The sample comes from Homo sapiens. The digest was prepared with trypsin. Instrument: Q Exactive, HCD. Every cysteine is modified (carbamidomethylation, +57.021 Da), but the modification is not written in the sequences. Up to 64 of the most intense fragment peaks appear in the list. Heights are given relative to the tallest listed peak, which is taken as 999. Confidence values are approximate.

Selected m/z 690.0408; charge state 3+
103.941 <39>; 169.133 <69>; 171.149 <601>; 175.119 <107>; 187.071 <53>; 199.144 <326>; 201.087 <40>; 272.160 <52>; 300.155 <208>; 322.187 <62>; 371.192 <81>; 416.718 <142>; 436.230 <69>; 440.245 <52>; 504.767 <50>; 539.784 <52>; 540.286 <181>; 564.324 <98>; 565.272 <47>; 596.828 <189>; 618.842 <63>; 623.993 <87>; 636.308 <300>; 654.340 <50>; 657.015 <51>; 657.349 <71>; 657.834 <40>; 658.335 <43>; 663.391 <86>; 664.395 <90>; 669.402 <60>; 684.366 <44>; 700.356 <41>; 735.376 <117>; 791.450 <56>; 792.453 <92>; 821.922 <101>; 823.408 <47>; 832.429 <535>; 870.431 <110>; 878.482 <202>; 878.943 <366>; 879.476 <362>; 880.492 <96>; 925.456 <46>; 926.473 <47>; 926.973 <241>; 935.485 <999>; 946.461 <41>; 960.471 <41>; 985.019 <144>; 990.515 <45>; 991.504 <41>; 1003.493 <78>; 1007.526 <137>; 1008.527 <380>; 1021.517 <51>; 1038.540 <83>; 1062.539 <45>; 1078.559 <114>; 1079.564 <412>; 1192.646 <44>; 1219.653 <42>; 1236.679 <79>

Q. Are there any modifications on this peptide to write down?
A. Nope.

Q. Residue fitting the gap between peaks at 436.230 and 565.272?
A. The gap equals 129.042 and corresponds to glutamate (E), which has a residue mass of 129.043.

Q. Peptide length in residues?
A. Length: 19 residues.

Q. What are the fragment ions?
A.
a2 171.15
y1 175.12
b2 199.14
int. AE 201.09
int. VAE 300.16
y2 322.19
y7 2+ 416.72
y3 436.23
y4 565.27
b12 2+ 618.84
y17 3+ 623.99
y5 636.31
y18 3+ 657.02
y18 3+ isotope 657.35
b6 669.40
parent-NH3 3+ 684.37
y13 2+ 700.36
y6 735.38
y15 2+ 821.92
y7 832.43
y16-NH3 2+ 870.43
y16 2+ 878.94
y17-H2O 2+ 926.47
y17-NH3 2+ 926.97
y17 2+ 935.49
y18 2+ 985.02
y9 1003.49
b12-NH3 1219.65
b12 1236.68

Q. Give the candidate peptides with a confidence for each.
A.
1) VVLNSRPGKNGNPVAENFR (high)